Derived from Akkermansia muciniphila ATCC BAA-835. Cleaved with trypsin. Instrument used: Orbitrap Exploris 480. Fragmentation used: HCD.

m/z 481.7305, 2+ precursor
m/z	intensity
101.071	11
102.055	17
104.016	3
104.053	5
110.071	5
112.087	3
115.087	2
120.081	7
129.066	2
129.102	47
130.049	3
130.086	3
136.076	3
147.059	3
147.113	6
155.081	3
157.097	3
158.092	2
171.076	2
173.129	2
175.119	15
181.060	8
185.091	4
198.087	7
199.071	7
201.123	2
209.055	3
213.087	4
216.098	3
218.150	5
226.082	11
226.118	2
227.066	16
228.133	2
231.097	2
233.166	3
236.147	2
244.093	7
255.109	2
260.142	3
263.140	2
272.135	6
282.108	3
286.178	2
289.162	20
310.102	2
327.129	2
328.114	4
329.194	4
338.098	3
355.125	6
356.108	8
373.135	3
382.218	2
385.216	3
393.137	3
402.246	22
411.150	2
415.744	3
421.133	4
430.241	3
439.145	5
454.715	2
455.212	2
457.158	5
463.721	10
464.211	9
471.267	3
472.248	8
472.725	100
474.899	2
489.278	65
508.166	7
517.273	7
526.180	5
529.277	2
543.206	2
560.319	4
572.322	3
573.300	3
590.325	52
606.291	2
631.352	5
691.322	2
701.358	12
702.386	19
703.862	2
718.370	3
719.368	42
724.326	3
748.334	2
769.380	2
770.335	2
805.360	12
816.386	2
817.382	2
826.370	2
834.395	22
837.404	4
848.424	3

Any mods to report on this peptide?
Negative.

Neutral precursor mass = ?
961.446 Da, calculated as (m/z − 1.00728) × 2.

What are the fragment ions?
y1+ +R (175.119) | y2+ +N (289.162) | y3+ +L (402.246) | y4+ +S (489.278) | y5+ +T (590.325) | y6+ +E (719.368) | y7+ +D (834.395) | b2+ +QD (244.093) | b3+ +E (373.135) | y1-NH3+ (158.092) | y2-NH3+ (272.135) | y3-NH3+ (385.216) | y4-H2O+ (471.267) | y4-NH3+ (472.248) | y5-NH3+ (573.300) | y6-H2O+ (701.358) | y7-H2O+ (816.386) | b2-H2O+ (226.082) | b2-NH3+ (227.066) | b3-H2O+ (355.125) | b3-NH3+ (356.108) | b4-NH3+ (457.158) | b5-H2O+ (543.206) | b7-H2O+ (770.335) | a1+ (101.071) | a2+ (216.098) | prec-H2O++ (472.725) | SL-CO internal (173.129) | SL internal (201.123) | ET-H2O internal (213.087) | LN internal (228.133) | ET internal (231.097) | imm. E (102.055) | imm. R-NH3 (112.087)

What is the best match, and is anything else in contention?
QDETSLNR [99%]

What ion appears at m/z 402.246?
At m/z 402.246 the ion is y3+, which denotes the last 3 residues (LNR), charge 1+.

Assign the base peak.
The peak at m/z 472.725 comes from prec-H2O++, that is, the whole peptide after loss of water.

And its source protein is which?
Outer membrane protein assembly factor BamA (Amuc_1053, B2UQZ4), residues 22 to 29.